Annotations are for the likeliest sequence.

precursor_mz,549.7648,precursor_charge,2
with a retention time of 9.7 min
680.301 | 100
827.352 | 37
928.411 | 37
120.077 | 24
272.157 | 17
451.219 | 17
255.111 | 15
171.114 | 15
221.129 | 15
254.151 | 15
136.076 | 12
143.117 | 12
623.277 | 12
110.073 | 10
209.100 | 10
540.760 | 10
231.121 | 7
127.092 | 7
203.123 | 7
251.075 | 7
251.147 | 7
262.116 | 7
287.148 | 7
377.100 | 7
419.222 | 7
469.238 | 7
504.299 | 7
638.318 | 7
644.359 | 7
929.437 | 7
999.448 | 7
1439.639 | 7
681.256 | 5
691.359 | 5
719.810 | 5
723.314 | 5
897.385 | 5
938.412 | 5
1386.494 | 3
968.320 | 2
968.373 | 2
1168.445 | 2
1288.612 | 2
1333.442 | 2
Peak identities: y3 +FER = 451.219, y5 +GD = 623.277, y6 +G = 680.301, y7 +F = 827.352, y8 +T = 928.411, y9 +A = 999.448, b2 +VA = 171.114, b3 +T = 272.157, b4 +F = 419.222, b3-18 = 254.151, a2 = 143.117, precursor-18(2+) = 540.760, int. FGG = 262.116, immonium F = 120.077
Top hit: VATFGGDFER
ID confidence: 99%
Share of listed intensity explained: 61%
Backbone bonds with an ion: 6 of 9
Neutral mass: 1097.515 Da
Residues the ladder does not order: G6-D7, F8-R10

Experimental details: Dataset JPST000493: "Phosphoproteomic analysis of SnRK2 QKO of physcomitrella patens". Recorded for this sample: organism: Physcomitrella patens. The proteins had been digested by trypsin. Tandem mass spectra were obtained on TripleTOF 5600.